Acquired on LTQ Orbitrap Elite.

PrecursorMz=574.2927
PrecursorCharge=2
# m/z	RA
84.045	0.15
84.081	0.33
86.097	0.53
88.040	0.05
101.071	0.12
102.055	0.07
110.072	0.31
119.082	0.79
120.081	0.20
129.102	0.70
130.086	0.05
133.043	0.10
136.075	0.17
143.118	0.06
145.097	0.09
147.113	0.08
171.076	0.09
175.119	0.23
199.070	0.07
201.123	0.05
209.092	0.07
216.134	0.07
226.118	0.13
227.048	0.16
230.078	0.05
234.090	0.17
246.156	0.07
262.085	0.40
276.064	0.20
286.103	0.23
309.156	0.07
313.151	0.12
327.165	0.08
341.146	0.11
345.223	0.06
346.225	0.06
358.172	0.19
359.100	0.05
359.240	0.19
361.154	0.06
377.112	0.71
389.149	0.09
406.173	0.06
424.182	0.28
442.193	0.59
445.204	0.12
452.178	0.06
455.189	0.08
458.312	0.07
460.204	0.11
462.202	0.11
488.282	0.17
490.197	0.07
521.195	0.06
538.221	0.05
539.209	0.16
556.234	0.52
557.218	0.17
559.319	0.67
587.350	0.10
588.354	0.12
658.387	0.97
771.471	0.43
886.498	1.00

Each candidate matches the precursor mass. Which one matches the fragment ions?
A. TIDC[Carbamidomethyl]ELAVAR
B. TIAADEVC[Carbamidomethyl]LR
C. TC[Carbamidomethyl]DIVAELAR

Answer: C

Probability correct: 0.99
Explained peaks: 175.12 (y1) | 246.16 (y2) | 359.24 (y3) | 488.28 (y4) | 559.32 (y5) | 658.39 (y6) | 771.47 (y7) | 886.50 (y8) | 262.09 (b2) | 377.11 (b3) | 490.20 (b4) | 359.10 (b3-H2O) | 234.09 (a2) | 462.20 (a4) | 276.06 (int(C[Carbamidomethyl]D)) | 389.15 (int(C[Carbamidomethyl]DI)) | 84.05 (imm. E-H2O) | 86.10 (imm. L/I) | 88.04 (imm. D) | 102.06 (imm. E) | 133.04 (imm. C(cam))